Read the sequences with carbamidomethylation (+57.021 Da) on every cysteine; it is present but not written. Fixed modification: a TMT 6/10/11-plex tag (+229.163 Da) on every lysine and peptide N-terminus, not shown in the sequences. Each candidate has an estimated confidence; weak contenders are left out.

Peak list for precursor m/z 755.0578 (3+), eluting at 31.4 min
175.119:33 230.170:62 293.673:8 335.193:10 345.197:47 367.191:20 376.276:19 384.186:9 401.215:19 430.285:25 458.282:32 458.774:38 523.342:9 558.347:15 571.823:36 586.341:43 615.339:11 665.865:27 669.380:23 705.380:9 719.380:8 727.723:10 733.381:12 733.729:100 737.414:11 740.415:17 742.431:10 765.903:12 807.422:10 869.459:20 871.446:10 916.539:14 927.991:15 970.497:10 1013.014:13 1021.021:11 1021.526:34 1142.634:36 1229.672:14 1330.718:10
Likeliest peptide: DIQM(+15.99)AETSPEGTKPER - confident, 99%
Modifications: oxidation on M4 | Share of listed intensity explained: 77% | Backbone bonds with an ion: 10 of 15 | Residues whose order the peaks leave open: A5-E6, P9-E10, G11-K13, P14-E15
Peak identities: 733.73 is parent-CH4SO³⁺; 230.17 is tag ion; 345.20 is b1; 586.34 is b3; 458.77 is y6²⁺; 571.82 is y8²⁺; 1142.63 is y8; 175.12 is y1; 458.28 is b2; 665.87 is y10²⁺; 430.29 is a2; 669.38 is b4-CH4SO; 869.46 is b6-CH4SO; 401.22 is y3; 740.42 is b5-CH4SO; 558.35 is a3; 916.54 is y6; 1229.67 is y9; 733.38 is b4; 765.90 is y12²⁺; 615.34 is y9²⁺; 742.43 is internal PEGTK; 1330.72 is y10; 384.19 is y3-NH3; 705.38 is a4

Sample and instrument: Species in the dataset: Homo sapiens and Mus musculus. Experimental condition: method: TMT isobaric labelling, high pH reversed-phase fractionation, nanoLC-MS/MS DDA; fraction: fraction 7. Enzyme: trypsin. Dissociation method: HCD.